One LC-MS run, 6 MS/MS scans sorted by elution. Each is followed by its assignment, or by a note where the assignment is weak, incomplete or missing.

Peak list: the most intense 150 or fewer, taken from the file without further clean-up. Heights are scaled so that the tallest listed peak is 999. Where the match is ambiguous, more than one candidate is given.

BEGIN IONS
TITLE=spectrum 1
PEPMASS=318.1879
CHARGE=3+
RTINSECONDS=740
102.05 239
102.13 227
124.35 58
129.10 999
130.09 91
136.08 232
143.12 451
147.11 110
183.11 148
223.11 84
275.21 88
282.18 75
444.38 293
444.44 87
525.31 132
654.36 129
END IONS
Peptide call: KAVESYKK (prob. 95%)
Backbone bonds with an ion: 4 of 7
Protein match: Methionine--tRNA ligase (metG, A0A0B7GWC0)
Order not shown by the fragments: K1-V3, S5-Y6
Ions assigned: 102.05 is immonium E; 129.10 is y1-H2O; 130.09 is y1-NH3; 136.08 is immonium Y; 147.11 is y1; 183.11 is b2-NH3; 275.21 is y2; 282.18 is b3-NH3; 525.31 is y4; 654.36 is y5

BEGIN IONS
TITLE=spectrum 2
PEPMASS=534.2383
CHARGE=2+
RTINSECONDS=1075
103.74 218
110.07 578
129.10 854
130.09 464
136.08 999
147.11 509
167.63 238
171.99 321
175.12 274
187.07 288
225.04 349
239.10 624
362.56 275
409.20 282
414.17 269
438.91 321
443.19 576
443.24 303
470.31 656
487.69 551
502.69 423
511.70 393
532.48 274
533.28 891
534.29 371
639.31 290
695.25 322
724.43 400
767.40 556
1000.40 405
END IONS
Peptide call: none found

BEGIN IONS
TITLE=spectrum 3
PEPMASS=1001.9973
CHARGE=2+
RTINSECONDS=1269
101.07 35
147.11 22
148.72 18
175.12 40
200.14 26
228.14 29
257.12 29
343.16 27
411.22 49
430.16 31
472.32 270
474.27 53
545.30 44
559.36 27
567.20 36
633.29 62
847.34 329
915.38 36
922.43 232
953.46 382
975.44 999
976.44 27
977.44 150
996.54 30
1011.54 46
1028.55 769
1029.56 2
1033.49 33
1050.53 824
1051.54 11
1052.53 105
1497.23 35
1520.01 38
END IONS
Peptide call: unknown

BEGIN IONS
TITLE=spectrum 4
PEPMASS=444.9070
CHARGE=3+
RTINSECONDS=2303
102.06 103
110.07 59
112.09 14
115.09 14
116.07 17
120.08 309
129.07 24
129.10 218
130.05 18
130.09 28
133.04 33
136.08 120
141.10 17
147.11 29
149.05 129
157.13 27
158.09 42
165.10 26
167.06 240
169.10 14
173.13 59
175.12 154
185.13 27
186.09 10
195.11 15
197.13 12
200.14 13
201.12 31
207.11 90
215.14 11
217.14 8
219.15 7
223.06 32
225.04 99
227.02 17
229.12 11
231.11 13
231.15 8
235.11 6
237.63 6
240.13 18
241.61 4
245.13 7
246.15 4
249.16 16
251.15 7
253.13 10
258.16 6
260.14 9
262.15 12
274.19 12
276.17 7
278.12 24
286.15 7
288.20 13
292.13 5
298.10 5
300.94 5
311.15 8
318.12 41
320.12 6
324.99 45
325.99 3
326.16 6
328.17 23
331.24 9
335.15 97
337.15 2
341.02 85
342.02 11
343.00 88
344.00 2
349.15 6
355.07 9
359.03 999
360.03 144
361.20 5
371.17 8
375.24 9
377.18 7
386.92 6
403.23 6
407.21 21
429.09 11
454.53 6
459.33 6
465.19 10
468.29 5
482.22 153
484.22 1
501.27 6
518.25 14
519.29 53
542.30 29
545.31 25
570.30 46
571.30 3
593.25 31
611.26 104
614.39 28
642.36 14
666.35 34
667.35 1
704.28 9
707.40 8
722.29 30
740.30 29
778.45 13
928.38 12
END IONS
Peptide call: NGRIEPFGSLSR (prob. 85%)
Backbone bonds with an ion: 7 of 11
Order not shown by the fragments: N1-R3, I4-E5, G8-S9
Ions assigned: 102.06 is immonium E; 112.09 is immonium R-NH3; 120.08 is immonium F; 158.09 is y1-NH3; 175.12 is y1; 245.13 is y2-NH3; 262.15 is y2; 311.15 is b3-NH3; 328.17 is b3; 375.24 is y3; 501.27 is y5-H2O; 519.29 is y5; 542.30 is a5; 570.30 is b5; 571.30 is b5 isotope; 666.35 is y6; 667.35 is y6 isotope

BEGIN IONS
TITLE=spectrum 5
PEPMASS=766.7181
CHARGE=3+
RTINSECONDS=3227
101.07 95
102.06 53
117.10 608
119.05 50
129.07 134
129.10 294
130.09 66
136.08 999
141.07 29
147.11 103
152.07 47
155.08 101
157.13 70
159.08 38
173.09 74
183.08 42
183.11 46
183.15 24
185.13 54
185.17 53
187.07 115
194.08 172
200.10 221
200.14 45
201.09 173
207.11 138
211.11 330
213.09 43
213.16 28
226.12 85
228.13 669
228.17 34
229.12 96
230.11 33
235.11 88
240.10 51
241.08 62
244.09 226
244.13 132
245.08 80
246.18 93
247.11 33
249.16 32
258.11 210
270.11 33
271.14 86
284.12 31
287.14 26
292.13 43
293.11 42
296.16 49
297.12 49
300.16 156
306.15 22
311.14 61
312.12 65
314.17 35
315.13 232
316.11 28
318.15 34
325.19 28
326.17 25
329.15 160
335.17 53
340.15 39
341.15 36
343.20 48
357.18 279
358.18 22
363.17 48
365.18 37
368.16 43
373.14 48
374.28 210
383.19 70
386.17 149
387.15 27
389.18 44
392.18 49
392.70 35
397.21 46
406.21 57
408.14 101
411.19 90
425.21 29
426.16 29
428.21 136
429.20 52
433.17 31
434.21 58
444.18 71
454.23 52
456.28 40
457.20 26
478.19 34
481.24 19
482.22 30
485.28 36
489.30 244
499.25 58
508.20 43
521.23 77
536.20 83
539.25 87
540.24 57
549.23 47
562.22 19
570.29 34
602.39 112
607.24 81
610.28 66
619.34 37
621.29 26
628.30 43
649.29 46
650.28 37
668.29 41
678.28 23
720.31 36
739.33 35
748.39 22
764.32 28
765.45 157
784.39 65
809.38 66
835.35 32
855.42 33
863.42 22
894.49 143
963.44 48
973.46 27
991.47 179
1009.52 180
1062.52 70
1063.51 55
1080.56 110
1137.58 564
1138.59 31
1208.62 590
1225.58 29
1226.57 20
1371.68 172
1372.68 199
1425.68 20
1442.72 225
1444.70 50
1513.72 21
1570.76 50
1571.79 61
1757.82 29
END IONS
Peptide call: no peptide assigned
A peptide near this m/z would explain some peaks: VQEALDAGAAYAGADEYIDKVK/3 at m/z 766.38, with 147.11 is y1; 228.13 is b2; 246.18 is y2; 357.18 is b3; 374.28 is y3; 428.21 is b4; 489.30 is y4; 765.45 is y6; 784.39 is b8; 855.42 is b9; 894.49 is y7; 1009.52 is y8; 1080.56 is y9; 1137.58 is y10; 1208.62 is y11; 1371.68 is y12; 1442.72 is y13

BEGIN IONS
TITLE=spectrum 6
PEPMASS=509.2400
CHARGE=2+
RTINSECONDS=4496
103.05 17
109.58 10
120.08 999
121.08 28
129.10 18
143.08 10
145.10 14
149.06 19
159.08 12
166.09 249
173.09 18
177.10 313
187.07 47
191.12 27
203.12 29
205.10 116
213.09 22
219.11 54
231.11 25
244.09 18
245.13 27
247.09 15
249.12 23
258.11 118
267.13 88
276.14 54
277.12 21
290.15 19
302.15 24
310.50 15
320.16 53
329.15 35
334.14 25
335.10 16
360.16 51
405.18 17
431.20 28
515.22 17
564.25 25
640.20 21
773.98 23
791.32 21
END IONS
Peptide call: no reliable match

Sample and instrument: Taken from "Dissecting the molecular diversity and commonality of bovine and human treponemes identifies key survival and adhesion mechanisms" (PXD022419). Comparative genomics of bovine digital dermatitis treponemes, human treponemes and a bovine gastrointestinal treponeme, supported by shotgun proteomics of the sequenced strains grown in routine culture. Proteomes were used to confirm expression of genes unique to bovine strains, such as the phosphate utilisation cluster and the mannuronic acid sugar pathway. The sample: material: cell pellet. The sample was digested using trypsin. Measured on Q Exactive.